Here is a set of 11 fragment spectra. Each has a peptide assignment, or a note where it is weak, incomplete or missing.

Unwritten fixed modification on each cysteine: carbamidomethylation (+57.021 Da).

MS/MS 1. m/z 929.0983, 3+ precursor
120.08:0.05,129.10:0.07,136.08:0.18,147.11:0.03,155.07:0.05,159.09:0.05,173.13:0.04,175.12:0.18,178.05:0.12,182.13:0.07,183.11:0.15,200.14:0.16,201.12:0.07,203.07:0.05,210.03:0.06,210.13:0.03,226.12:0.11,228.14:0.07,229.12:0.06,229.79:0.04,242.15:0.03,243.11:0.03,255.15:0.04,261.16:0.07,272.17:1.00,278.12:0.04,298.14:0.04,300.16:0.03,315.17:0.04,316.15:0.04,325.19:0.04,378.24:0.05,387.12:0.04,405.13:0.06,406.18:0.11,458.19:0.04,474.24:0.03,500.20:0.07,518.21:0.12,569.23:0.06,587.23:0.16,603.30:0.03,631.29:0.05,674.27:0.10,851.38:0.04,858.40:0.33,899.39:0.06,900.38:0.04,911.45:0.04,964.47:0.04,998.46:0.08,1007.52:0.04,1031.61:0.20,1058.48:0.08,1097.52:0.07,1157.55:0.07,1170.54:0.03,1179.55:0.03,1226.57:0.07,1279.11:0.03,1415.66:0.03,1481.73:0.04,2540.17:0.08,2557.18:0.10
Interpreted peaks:
- 173.13: a2
- 175.12: y1
- 183.11: b2-H2O
- 200.14: int. QV-CO
- 201.12: b2
- 203.07: int. SD
- 226.12: int. PQ
- 228.14: int. QV
- 229.12: int. DI
- 255.15: y2-NH3
- 272.17: y2
- 298.14: b3-H2O
- 300.16: int. VEA
- 316.15: b3
- 325.19: int. PQV
- 405.13: int. SDSD
- 458.19: int. PGSSE
- 474.24: y4
- 500.20: b5-H2O
- 518.21: b5
- 587.23: int. PGSSEE
- 603.30: a6
- 631.29: b6
- 858.40: y8
- 1058.48: y10
- 1157.55: y11
- 1226.57: y24-H2O^2+
- 1481.73: y14
Top hit: LSDSDIPGSSEESPQVVEAPGTESDPR
Assignment confidence: probable
Modified residues: none
Theoretical neutral mass: 2784.2574 Da
Precursor error: +5.6 ppm

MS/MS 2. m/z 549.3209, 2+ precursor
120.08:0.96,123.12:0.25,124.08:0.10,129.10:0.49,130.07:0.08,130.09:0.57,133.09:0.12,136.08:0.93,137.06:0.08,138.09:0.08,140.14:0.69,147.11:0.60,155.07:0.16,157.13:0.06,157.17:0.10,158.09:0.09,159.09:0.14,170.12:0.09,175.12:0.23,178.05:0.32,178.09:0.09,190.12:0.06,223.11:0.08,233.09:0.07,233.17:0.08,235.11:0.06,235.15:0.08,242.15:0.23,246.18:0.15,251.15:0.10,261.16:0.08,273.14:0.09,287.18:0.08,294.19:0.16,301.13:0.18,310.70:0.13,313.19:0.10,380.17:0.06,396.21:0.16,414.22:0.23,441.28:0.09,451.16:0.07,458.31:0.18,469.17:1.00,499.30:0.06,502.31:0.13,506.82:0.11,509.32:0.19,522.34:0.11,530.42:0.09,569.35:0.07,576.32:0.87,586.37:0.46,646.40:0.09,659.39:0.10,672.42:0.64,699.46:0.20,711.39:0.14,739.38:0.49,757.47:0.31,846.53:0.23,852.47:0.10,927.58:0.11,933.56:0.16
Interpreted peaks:
- 129.10: y1-H2O
- 130.09: y1-NH3
- 136.08: imm Y
- 147.11: y1
- 246.18: y2
- 414.22: int. LHY
- 522.34: y4
- 576.32: b5
- 659.39: y5
- 711.39: a6
- 739.38: b6
- 852.47: b7
Top hit: [-17.0265]-QTLLHYLVK
Assignment confidence: secure
Modified residues: cyclisation to pyroglutamate on the N-terminus
Theoretical neutral mass: 1096.6281 Da
Precursor error: -0.8 ppm

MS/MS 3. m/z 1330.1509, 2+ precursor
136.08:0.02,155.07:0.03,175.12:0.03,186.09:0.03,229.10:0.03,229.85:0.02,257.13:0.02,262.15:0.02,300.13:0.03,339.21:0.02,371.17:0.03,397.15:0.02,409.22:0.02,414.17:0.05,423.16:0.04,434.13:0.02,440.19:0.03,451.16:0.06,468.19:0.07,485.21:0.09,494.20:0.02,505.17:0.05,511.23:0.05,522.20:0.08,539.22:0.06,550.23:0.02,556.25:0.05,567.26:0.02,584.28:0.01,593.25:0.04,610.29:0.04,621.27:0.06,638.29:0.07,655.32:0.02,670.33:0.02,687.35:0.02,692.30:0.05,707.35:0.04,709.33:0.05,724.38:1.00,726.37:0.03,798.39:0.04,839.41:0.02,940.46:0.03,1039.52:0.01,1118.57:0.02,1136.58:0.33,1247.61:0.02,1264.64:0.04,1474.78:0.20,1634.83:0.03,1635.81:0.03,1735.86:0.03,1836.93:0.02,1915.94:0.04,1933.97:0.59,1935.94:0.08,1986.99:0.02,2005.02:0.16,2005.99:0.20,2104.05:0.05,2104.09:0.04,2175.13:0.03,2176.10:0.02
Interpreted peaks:
- 175.12: y1
- 186.09: b2
- 229.10: int. NN
- 257.13: int. NAA
- 262.15: y2
- 300.13: b3
- 339.21: int. PLQ
- 371.17: int. NNAA
- 397.15: b4-NH3
- 409.22: y3
- 414.17: b4
- 468.19: b5-NH3
- 485.21: b5
- 539.22: b6-NH3
- 556.25: b6
- 610.29: y5-NH3
- 638.29: b7-NH3
- 655.32: b7
- 670.33: int. PTTCPL
- 707.35: y6-NH3
- 709.33: b8-NH3
- 724.38: y6
- 839.41: y7
- 940.46: y8
- 1039.52: y9
- 1118.57: y10-H2O
- 1136.58: y10
- 1247.61: y11-NH3
- 1264.64: y11
- 1474.78: y13
- 1634.83: y14
- 1735.86: y15
- 1836.93: y16
- 1915.94: y17-H2O
- 1933.97: y17
- 1935.94: b19
- 1986.99: y18-H2O
- 2005.02: y18
- 2104.05: y19
- 2175.13: y20
Top hit: ANNNAAVAPTTCPLQPVTDPFAFSR
Assignment confidence: secure
Modified residues: only the fixed ones
Theoretical neutral mass: 2658.2860 Da
Precursor error: +0.5 ppm

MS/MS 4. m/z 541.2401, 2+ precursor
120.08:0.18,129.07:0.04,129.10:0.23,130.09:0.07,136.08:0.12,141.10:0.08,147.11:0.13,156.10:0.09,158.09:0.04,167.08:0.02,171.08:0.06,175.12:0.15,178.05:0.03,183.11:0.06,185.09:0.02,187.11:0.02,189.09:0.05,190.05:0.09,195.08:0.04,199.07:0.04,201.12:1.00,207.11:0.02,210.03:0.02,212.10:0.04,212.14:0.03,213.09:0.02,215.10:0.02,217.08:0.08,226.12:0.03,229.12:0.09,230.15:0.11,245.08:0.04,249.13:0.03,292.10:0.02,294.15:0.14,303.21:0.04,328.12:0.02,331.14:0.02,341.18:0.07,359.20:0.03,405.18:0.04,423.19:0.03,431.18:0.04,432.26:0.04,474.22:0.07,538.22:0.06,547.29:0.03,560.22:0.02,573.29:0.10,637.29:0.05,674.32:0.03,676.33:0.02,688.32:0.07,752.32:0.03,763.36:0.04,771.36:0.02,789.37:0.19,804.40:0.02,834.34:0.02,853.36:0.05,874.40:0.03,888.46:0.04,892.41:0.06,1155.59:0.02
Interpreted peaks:
- 129.10: y1-H2O
- 130.09: y1-NH3
- 147.11: y1
- 201.12: a2
- 229.12: b2
- 230.15: y2-CH4SO
- 294.15: y2
- 359.20: y3-CH4SO
- 405.18: y3-H2O
- 423.19: y3
- 431.18: int. TDVD
- 474.22: y4-CH4SO
- 538.22: y4
- 573.29: y5-CH4SO
- 637.29: y5
- 688.32: y6-CH4SO
- 752.32: y6
- 789.37: y7-CH4SO
- 853.36: y7
Top hit: DITDVDEM[+15.9949]K
Assignment confidence: secure
Modified residues: oxidation on M8
Theoretical neutral mass: 1080.4645 Da
Precursor error: +1.1 ppm

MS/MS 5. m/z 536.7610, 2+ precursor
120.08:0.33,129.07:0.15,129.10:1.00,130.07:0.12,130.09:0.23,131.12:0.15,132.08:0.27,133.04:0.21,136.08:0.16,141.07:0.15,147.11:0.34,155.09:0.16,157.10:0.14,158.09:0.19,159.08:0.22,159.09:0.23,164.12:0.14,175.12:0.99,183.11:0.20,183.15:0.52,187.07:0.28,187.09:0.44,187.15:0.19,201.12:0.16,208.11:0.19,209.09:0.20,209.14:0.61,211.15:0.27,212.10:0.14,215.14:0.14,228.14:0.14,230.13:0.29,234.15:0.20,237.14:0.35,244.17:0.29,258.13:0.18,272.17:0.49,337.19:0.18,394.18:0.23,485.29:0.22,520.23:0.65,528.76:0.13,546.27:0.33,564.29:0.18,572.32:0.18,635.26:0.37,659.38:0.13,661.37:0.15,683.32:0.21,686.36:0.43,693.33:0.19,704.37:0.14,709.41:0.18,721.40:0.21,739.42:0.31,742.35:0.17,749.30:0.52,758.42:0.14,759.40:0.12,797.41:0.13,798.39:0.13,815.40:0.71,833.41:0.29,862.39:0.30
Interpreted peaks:
- 158.09: y1-NH3
- 159.09: imm W
- 175.12: y1
- 230.13: a2
- 258.13: b2
- 485.29: y4
- 572.32: y5
- 686.36: y6
- 798.39: y7-NH3
- 815.40: y7
Top hit: AWENSPNVR
Assignment confidence: probable
Modified residues: none
Theoretical neutral mass: 1071.5098 Da
Precursor error: -2.2 ppm

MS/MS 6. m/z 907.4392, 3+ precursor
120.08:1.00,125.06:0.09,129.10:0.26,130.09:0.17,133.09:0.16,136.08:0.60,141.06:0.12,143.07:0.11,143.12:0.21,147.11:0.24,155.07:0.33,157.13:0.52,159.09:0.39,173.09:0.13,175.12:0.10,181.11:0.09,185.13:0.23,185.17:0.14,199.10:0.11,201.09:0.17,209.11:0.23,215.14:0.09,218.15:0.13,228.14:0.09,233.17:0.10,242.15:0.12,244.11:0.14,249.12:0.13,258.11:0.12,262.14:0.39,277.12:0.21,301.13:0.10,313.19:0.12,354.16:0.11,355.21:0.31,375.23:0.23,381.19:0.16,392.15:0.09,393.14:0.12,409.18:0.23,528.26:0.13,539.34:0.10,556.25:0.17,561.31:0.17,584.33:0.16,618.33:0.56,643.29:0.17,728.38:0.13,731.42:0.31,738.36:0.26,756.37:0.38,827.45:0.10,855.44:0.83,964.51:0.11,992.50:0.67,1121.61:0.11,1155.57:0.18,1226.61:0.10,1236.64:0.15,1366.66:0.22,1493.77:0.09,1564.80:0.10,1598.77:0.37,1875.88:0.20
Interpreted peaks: no ion series assigned
Top hit: no confident match

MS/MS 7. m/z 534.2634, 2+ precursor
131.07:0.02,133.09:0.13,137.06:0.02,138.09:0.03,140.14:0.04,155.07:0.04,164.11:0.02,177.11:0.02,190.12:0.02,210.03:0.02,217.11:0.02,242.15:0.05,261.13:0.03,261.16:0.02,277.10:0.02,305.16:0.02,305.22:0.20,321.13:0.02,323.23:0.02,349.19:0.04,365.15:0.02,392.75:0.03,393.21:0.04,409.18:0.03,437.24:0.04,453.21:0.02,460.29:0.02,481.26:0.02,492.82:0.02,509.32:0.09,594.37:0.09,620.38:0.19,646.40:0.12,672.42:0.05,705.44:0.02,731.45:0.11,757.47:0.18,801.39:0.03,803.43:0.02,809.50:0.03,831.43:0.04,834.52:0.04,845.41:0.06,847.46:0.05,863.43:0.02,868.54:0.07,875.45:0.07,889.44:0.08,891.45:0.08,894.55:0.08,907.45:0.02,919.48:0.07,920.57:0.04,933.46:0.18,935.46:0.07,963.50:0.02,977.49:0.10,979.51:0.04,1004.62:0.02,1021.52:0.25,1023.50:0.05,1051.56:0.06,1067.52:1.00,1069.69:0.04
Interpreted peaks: no ion series assigned
Top hit: unknown

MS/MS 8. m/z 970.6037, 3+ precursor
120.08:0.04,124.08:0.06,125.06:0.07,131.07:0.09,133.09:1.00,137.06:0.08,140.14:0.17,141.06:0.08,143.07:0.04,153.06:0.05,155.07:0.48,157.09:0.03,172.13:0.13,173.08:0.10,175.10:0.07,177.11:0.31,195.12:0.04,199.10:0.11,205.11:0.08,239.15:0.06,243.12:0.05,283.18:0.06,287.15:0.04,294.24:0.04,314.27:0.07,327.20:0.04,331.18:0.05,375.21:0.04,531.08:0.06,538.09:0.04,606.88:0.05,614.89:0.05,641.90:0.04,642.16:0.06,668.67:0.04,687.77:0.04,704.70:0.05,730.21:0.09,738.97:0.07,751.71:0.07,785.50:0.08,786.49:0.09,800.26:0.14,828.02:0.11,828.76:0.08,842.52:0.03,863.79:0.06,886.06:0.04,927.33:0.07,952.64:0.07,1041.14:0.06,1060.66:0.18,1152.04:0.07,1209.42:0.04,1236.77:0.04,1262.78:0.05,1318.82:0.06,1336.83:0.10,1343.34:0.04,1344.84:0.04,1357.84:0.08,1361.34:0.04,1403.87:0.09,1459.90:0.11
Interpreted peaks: no ion series assigned
Top hit: none found

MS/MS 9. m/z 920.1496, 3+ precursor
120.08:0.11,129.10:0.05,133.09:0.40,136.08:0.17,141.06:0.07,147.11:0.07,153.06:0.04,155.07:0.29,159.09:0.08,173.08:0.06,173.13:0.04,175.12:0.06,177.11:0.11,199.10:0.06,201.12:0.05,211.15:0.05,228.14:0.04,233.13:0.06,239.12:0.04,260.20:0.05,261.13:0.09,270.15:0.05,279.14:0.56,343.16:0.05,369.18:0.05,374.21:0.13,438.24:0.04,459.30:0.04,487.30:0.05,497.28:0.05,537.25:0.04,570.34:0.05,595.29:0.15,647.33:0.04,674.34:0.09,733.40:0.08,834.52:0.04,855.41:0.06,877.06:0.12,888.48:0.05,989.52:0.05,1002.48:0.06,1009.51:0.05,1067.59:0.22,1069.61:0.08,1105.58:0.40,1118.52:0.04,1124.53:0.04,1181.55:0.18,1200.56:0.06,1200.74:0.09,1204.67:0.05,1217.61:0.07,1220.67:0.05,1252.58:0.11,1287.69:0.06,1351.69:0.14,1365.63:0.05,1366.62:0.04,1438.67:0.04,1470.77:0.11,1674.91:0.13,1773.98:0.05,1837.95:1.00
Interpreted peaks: no ion series assigned
Top hit: no confident match

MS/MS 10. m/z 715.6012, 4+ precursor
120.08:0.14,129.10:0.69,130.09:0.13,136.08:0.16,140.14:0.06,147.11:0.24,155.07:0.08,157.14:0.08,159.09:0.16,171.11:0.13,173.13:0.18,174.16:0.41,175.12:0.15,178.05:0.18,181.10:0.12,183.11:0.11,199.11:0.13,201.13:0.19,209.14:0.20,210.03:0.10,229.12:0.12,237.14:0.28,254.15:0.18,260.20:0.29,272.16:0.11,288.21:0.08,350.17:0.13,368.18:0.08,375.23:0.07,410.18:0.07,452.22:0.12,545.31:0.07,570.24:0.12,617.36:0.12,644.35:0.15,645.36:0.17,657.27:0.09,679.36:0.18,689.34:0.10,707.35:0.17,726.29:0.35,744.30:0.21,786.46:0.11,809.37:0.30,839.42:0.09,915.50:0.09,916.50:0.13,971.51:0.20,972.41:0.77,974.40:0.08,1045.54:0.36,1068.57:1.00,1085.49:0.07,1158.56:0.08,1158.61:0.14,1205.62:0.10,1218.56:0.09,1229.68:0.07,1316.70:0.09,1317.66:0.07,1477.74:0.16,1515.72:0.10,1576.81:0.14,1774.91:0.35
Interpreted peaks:
- 129.10: y1-H2O
- 130.09: y1-NH3
- 147.11: y1
- 171.11: int. PT-CO
- 173.13: int. SL-CO
- 181.10: int. PT-H2O
- 183.11: int. SL-H2O
- 199.11: int. PT
- 201.13: int. SL
- 209.14: a2
- 229.12: int. LD
- 237.14: b2
- 260.20: y2
- 350.17: b3-H2O
- 368.18: b3
- 375.23: y3
- 410.18: int. SGQH
- 452.22: int. PPAAD
- 570.24: b5
- 617.36: y5
- 657.27: b6
- 726.29: b7-H2O
- 744.30: b7
- 839.42: y16^2+
- 971.51: y9
- 972.41: b9
- 1068.57: y10
- 1085.49: b10
- 1205.62: y11
- 1477.74: y14
- 1576.81: y15
- 1774.91: y17
Top hit: HVMSDSSLDLPTVSGQHPPAADIEDLK
Assignment confidence: secure
Modified residues: none
Theoretical neutral mass: 2858.3756 Da
Precursor error: +0.0 ppm

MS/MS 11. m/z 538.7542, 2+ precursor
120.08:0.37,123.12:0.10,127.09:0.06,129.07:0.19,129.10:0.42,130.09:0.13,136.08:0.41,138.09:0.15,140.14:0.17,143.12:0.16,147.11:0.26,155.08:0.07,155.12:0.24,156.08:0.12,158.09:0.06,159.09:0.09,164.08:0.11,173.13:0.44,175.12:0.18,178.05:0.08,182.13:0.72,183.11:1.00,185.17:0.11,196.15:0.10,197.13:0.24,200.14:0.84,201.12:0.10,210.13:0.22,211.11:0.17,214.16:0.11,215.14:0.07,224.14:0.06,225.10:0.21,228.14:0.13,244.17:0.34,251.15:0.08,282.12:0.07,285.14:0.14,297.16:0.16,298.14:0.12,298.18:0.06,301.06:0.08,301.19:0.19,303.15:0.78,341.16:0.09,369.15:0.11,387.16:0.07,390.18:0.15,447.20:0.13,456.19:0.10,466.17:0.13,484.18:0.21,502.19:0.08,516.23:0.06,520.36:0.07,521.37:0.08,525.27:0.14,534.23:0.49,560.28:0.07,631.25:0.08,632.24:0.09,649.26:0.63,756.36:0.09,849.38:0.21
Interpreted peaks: no ion series assigned
Top hit: unidentified

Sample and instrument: The analysed material came from Homo sapiens. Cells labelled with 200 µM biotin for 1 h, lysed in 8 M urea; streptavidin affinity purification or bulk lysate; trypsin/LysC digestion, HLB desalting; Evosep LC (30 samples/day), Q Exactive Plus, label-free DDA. Proteolysis was carried out with trypsin. Fragment peaks have been charge-reduced to 1+ wherever their charge could be determined.